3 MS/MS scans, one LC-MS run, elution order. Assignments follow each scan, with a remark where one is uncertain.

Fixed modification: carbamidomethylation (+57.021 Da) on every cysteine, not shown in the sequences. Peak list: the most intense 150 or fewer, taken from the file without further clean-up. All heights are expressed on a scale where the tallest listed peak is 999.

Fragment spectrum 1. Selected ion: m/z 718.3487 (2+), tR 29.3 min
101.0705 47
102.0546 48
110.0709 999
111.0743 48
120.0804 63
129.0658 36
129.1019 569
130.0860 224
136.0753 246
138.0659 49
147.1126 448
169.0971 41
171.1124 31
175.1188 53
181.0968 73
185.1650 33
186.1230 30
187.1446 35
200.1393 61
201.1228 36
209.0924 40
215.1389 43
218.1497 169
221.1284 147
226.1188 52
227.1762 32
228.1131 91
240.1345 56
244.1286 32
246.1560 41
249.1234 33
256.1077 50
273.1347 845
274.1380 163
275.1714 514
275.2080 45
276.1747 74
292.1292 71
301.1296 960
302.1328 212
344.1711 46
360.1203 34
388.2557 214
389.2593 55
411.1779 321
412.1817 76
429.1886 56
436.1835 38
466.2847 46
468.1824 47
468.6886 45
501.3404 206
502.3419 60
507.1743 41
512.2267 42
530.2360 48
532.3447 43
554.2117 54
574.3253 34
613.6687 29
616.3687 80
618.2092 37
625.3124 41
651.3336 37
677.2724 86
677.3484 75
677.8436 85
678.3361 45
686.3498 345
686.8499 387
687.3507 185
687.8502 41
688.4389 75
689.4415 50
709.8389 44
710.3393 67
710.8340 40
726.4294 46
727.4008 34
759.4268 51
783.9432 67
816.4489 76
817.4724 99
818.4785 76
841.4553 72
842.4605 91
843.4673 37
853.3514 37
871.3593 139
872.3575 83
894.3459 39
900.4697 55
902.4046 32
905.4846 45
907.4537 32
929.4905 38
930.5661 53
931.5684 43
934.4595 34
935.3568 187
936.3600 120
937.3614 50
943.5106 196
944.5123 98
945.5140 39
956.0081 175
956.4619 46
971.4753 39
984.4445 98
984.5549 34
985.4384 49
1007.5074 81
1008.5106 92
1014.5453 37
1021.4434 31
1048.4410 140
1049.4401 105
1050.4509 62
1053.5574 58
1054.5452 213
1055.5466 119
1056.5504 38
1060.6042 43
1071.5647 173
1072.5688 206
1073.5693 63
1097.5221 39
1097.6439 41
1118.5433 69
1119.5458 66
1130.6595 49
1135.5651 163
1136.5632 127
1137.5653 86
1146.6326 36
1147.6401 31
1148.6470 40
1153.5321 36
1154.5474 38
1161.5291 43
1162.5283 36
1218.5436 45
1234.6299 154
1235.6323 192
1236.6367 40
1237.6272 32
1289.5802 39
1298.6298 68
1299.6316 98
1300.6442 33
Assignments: y1+ = 147.1126, y2+ = 218.1497, y3+ = 275.1714, y4+ = 388.2557, y5+ = 501.3404, y6+ = 616.3687, y7+ = 759.4268, y9+ = 1007.5074, y10+ = 1135.5651, y11+ = 1298.6298, b2+ = 301.1296, b3+ = 429.1886, b4+ = 530.2360, b5+ = 677.2724, b7+ = 935.3568, b7++ = 468.1824, b8+ = 1048.4410, b9+ = 1161.5291, b10+ = 1218.5436, b11+ = 1289.5802, y1-H2O+ = 129.1019, y1-NH3+ = 130.0860, y2-H2O+ = 200.1393, y2-NH3+ = 201.1228, y8-CH4SO+ = 842.4605, y9-CH4SO+ = 943.5106, y10-CH4SO+ = 1071.5647, y10-NH3+ = 1118.5433, y11-CH4SO+ = 1234.6299, b3-H2O+ = 411.1779, b4-H2O+ = 512.2267, b7-CH4SO+ = 871.3593, b8-CH4SO+ = 984.4445, b9-CH4SO+ = 1097.5221, b10-CH4SO+ = 1154.5474, a2+ = 273.1347, p-CH4SO++ = 686.3498, p-NH3++ = 709.8389, int. GA = 129.0658, int. LG = 171.1124, int. LL = 227.1762, int. YQ = 292.1292, int. TM[Oxidation]E[Methyl]D = 507.1743, imm(Q) = 101.0705, imm(H) = 110.0709, imm(Y) = 136.0753, imm(H) iso1 = 111.0743, a2+ iso1 = 274.1380, y3+ iso1 = 276.1747, b2+ iso1 = 302.1328, y4+ iso1 = 389.2593, b3-H2O+ iso1 = 412.1817, b7++ iso1 = 468.6886, y5+ iso1 = 502.3419, p-CH4SO++ iso1 = 686.8499, p-CH4SO++ iso2 = 687.3507, p-CH4SO++ iso3 = 687.8502, p-NH3++ iso1 = 710.3393, y8-CH4SO+ iso1 = 843.4673, b7-CH4SO+ iso1 = 872.3575, b7+ iso1 = 936.3600, b7+ iso2 = 937.3614, y9-CH4SO+ iso1 = 944.5123, y9-CH4SO+ iso2 = 945.5140, y9+ iso1 = 1008.5106, b8+ iso1 = 1049.4401, b8+ iso2 = 1050.4509, y10-CH4SO+ iso1 = 1072.5688, y10-CH4SO+ iso2 = 1073.5693, y10-NH3+ iso1 = 1119.5458, y10+ iso1 = 1136.5632, y10+ iso2 = 1137.5653, b9+ iso1 = 1162.5283, y11-CH4SO+ iso1 = 1235.6323, y11-CH4SO+ iso2 = 1236.6367, y11+ iso1 = 1299.6316, y11+ iso2 = 1300.6442
Plausible peptides:
* HYQTM[Oxidation]E[Methyl]DLLGAK: fairly confident, 90%

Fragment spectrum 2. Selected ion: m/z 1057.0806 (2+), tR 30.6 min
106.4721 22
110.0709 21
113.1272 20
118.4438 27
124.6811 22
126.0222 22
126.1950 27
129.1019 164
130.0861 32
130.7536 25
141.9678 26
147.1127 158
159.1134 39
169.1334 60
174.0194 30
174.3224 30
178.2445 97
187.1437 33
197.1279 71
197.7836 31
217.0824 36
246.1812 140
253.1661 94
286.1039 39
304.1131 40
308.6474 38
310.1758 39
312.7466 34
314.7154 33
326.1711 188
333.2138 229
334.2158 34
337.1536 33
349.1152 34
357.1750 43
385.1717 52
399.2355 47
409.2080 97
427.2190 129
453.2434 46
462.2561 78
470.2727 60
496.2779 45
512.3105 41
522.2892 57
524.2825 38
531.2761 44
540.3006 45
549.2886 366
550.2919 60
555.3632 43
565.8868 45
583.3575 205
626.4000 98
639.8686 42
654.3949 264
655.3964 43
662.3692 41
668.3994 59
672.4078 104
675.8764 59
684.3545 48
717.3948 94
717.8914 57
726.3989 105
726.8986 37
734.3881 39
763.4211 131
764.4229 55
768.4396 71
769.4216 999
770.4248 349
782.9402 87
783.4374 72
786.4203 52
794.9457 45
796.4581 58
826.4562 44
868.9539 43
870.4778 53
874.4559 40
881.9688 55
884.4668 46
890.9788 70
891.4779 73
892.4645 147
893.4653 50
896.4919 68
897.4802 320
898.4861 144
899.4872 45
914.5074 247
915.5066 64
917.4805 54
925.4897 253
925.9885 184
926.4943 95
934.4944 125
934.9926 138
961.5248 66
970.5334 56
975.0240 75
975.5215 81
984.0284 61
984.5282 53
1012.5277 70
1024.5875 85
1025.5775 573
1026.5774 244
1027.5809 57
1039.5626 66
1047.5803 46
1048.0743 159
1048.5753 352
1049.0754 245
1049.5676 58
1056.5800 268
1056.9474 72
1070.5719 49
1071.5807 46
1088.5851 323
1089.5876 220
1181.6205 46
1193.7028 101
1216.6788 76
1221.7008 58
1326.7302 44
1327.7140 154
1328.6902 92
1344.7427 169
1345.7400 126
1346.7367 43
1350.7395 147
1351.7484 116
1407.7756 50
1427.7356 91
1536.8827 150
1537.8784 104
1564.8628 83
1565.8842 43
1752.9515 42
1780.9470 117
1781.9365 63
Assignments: y1+ = 147.1127, y2+ = 246.1812, y3+ = 333.2138, y4+ = 462.2561, y5+ = 549.2886, y6+ = 662.3692, y7+ = 763.4211, y8+ = 892.4645, y10+ = 1088.5851, y11+ = 1216.6788, y12+ = 1344.7427, b3+ = 399.2355, b4+ = 470.2727, b5+ = 583.3575, b6+ = 654.3949, b7+ = 769.4216, b8+ = 897.4802, b9+ = 1025.5775, b11+ = 1221.7008, b12+ = 1350.7395, b12++ = 675.8764, b13++ = 726.3989, b14+ = 1564.8628, b14++ = 782.9402, b15++ = 826.4562, b16+ = 1780.9470, b16++ = 890.9788, b17++ = 934.4944, b18++ = 984.0284, y1-H2O+ = 129.1019, y1-NH3+ = 130.0861, y5-H2O+ = 531.2761, y8-H2O+ = 874.4559, y10-H2O+ = 1070.5719, y12-H2O+ = 1326.7302, y12-NH3+ = 1327.7140, b2-NH3+ = 253.1661, b4-NH3+ = 453.2434, b13-H2O++ = 717.3948, b16-H2O++ = 881.9688, b17-H2O++ = 925.4897, b18-H2O++ = 975.0240, a5+ = 555.3632, a6+ = 626.4000, a11+ = 1193.7028, a14+ = 1536.8827, a16+ = 1752.9515, p-H2O++ = 1048.0743, p-NH3++ = 1048.5753, int. PV-CO = 169.1334, int. PV = 197.1279, int. SE = 217.0824, int. SES-H2O = 286.1039, int. SES = 304.1131, int. PVE = 326.1711, int. PVET = 427.2190, int. PVETI = 540.3006, y3+ iso1 = 334.2158, y5+ iso1 = 550.2919, b6+ iso1 = 655.3964, b13-H2O++ iso1 = 717.8914, b13++ iso1 = 726.8986, y7+ iso1 = 764.4229, b7+ iso1 = 770.4248, b14++ iso1 = 783.4374, b16++ iso1 = 891.4779, y8+ iso1 = 893.4653, b8+ iso1 = 898.4861, b8+ iso2 = 899.4872, b17-H2O++ iso1 = 925.9885, b17-H2O++ iso2 = 926.4943, b17++ iso1 = 934.9926, b18-H2O++ iso1 = 975.5215, b18++ iso1 = 984.5282, b9+ iso1 = 1026.5774, b9+ iso2 = 1027.5809, p-NH3++ iso1 = 1049.0754, y10-H2O+ iso1 = 1071.5807, y10+ iso1 = 1089.5876, y12+ iso1 = 1345.7400, y12+ iso2 = 1346.7367, b12+ iso1 = 1351.7484, a14+ iso1 = 1537.8784, b16+ iso1 = 1781.9365
Plausible peptides:
* LREALAN[Deamidated]QKPVETISESVK: confident, 99%

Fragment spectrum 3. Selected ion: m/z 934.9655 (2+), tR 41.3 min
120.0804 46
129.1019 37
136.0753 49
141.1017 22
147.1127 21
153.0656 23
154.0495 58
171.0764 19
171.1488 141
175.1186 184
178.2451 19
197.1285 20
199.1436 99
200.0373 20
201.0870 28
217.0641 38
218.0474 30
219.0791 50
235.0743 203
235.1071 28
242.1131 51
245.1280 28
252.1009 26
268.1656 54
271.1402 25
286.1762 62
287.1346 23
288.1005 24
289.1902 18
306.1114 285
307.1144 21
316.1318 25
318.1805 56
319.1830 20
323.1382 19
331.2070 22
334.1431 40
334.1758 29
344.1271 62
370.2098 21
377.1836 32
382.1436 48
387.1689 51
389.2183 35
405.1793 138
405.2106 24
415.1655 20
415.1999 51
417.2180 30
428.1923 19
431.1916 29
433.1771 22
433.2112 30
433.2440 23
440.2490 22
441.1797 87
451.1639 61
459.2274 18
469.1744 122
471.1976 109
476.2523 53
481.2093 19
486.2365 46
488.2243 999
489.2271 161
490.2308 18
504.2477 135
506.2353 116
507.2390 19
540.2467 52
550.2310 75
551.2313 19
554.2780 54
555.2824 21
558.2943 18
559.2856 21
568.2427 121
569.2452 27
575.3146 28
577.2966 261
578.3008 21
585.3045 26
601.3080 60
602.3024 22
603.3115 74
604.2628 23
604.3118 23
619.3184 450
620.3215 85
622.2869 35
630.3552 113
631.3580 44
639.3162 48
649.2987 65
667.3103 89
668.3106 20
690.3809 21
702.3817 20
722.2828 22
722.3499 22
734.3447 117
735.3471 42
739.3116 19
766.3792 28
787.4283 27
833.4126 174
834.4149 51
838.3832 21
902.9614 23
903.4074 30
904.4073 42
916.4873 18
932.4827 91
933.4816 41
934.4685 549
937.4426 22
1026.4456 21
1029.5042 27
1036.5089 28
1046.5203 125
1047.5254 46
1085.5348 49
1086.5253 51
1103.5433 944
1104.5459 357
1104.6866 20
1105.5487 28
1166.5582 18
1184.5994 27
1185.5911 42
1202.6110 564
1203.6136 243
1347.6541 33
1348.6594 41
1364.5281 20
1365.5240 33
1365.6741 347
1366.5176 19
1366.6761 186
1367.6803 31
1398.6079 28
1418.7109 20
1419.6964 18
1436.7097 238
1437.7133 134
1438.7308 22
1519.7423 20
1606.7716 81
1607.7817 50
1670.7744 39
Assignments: y1+ = 175.1186, y3+ = 506.2353, y4+ = 619.3184, y5+ = 734.3447, y6+ = 833.4126, y7+ = 932.4827, y8+ = 1046.5203, y9+ = 1103.5433, y10+ = 1202.6110, y11+ = 1365.6741, y12+ = 1436.7097, y14+ = 1670.7744, b2+ = 199.1436, b3+ = 286.1762, b4+ = 433.2112, b5+ = 504.2477, b6+ = 667.3103, b7+ = 766.3792, b9+ = 937.4426, b10+ = 1036.5089, y2-NH3+ = 287.1346, y3-H2O+ = 488.2243, y4-H2O+ = 601.3080, y8-NH3+ = 1029.5042, y9-H2O+ = 1085.5348, y9-NH3+ = 1086.5253, y10-H2O+ = 1184.5994, y10-NH3+ = 1185.5911, y11-H2O+ = 1347.6541, y11-NH3+ = 1348.6594, y12-H2O+ = 1418.7109, y12-NH3+ = 1419.6964, y13-CH4SO+ = 1519.7423, y14-CH4SO+ = 1606.7716, b3-H2O+ = 268.1656, b4-H2O+ = 415.1999, b5-CH4SO+ = 440.2490, b5-H2O+ = 486.2365, b6-CH4SO+ = 603.3115, b6-H2O+ = 649.2987, b7-CH4SO+ = 702.3817, a2+ = 171.1488, a5+ = 476.2523, a6+ = 639.3162, p-CH4SO++ = 902.9614, int. SM[Oxidation]-H2O = 217.0641, int. M[Oxidation]A = 219.0791, int. SM[Oxidation] = 235.0743, int. AY = 235.1071, int. VGN = 271.1402, int. SM[Oxidation]A-H2O = 288.1005, int. SM[Oxidation]A = 306.1114, int. VSM[Oxidation]-H2O = 316.1318, int. VSM[Oxidation] = 334.1431, int. AYV = 334.1758, int. VGNV = 370.2098, int. M[Oxidation]AY = 382.1436, int. VSM[Oxidation]A = 405.1793, int. DLW[Oxidation] = 431.1916, int. SM[Oxidation]AY = 469.1744, int. M[Oxidation]AYV = 481.2093, imm(Y) = 136.0753, int. SM[Oxidation]A iso1 = 307.1144, y3-H2O+ iso1 = 489.2271, y3-H2O+ iso2 = 490.2308, y3+ iso1 = 507.2390, b6-CH4SO+ iso1 = 604.3118, y4+ iso1 = 620.3215, b6+ iso1 = 668.3106, y5+ iso1 = 735.3471, y6+ iso1 = 834.4149, y7+ iso1 = 933.4816, y8+ iso1 = 1047.5254, y9+ iso1 = 1104.5459, y9+ iso2 = 1105.5487, y10+ iso1 = 1203.6136, y11+ iso1 = 1366.6761, y11+ iso2 = 1367.6803, y12+ iso1 = 1437.7133, y14-CH4SO+ iso1 = 1607.7817
Plausible peptides:
* VVSM[Oxidation]AYVGNVVDLW[Oxidation]ER: leaning, 75%

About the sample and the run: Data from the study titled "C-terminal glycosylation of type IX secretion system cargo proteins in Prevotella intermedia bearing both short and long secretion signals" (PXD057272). This one is from Prevotella intermedia ATCC 25611 = DSM 20706. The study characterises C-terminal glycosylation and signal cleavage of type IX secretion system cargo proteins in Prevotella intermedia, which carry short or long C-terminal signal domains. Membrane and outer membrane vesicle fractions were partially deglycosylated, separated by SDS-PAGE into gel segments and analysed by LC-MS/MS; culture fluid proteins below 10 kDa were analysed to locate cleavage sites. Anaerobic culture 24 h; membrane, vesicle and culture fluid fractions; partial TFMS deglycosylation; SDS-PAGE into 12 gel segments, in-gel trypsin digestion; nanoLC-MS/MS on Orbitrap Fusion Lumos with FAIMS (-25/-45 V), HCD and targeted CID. Conditions of this sample: strain: ATCC 25611; medium: brain-heart infusion and tryptic soy broth with hemin, vitamin K and cysteine; time: 24 h growth. The peptides result from digestion with trypsin. Spectra were acquired on Orbitrap Fusion Lumos.